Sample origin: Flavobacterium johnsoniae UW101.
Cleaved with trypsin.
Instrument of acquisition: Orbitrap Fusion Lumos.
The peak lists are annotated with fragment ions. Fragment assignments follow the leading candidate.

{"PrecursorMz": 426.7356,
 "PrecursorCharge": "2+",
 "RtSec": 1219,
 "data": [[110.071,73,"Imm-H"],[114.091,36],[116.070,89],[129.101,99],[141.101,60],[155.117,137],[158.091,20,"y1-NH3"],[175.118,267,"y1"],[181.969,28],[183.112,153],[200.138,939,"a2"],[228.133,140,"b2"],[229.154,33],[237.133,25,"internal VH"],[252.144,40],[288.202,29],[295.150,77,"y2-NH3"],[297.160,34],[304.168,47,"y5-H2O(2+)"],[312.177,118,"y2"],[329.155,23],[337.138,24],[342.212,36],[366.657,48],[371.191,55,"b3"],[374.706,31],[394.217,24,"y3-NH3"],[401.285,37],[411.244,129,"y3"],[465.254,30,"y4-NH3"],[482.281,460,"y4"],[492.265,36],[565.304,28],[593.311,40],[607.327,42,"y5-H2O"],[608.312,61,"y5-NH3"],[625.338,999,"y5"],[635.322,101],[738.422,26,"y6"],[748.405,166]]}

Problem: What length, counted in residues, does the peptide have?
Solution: 7 residues in total.

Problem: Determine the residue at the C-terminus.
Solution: R = arginine.

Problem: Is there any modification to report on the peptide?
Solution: Yes. Modification entry: methylation on E3.

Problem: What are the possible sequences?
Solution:
  NIE[+14.0157]AVHR | 90%

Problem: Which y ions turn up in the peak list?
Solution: y1, y2, y3, y4, y5 and y6.

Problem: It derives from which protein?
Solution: Uncharacterized protein (Fjoh_5038, A5F9T4), residues 53 to 59.

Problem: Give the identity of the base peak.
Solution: The m/z 625.338 peak is y5, meaning the last 5 residues (EAVHR), charge 1+.